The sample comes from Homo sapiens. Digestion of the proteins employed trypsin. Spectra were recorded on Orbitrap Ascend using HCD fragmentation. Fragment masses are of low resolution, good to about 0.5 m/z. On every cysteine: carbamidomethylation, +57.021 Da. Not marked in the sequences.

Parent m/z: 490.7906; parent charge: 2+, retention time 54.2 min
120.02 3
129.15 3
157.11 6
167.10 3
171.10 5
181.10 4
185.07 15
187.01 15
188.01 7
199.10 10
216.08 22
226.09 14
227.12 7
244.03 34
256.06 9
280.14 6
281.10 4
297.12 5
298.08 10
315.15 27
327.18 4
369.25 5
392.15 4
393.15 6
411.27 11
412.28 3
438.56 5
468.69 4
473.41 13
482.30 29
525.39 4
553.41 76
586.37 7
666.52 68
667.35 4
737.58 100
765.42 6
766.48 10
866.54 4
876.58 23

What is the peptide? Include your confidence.
NEALAALLR(+10.01) (firm)

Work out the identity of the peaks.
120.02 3 unassigned
129.15 3 unassigned
157.11 6 unassigned
167.10 3 y1-H2O
171.10 5 unassigned
181.10 4 unassigned
185.07 15 y1
187.01 15 unassigned
188.01 7 unassigned
199.10 10 unassigned
216.08 22 a2
226.09 14 b2-H2O
227.12 7 unassigned
244.03 34 b2
256.06 9 unassigned
280.14 6 y2-H2O
281.10 4 unassigned
297.12 5 b3-H2O
298.08 10 b3-NH3
315.15 27 b3
327.18 4 unassigned
369.25 5 y7 2+
392.15 4 unassigned
393.15 6 unassigned
411.27 11 y3
412.28 3 y3 iso1
438.56 5 unassigned
468.69 4 unassigned
473.41 13 unassigned
482.30 29 y4
525.39 4 unassigned
553.41 76 y5
586.37 7 unassigned
666.52 68 y6
667.35 4 y6 iso1
737.58 100 y7
765.42 6 unassigned
766.48 10 unassigned
866.54 4 y8
876.58 23 unassigned

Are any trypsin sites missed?
Zero missed sites.